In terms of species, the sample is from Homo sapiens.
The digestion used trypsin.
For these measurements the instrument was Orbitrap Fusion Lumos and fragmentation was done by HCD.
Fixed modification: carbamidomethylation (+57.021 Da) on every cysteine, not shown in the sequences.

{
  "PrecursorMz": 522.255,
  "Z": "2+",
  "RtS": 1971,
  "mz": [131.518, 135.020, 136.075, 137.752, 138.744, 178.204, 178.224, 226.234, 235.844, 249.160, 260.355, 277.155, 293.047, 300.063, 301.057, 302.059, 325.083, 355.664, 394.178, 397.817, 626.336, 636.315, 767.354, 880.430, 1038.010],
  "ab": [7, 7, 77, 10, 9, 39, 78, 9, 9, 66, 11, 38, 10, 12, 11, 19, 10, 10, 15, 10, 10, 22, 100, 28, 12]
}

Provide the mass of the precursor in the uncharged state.
1042.495 Da [(m/z − 1.00728) × 2].

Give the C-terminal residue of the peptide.
K, lysine.

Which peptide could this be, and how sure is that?
YLMK[GG]SCK (0.95); else YLMKSCK[GG] (0.05)
The doubt is over which residue is modified.

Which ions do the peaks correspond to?
136.075 -> imm Y, 249.160 -> a2+, 277.155 -> b2+, 394.178 -> y3+, 636.315 -> y4+, 767.354 -> y5+, 880.430 -> y6+

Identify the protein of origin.
CCR4-NOT transcription complex subunit 7 (CNOT7, Q9UIV1), residues 197 to 203; it is shared, with other genes numbering 1.

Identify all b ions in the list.
b2.

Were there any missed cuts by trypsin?
The peptide contains none.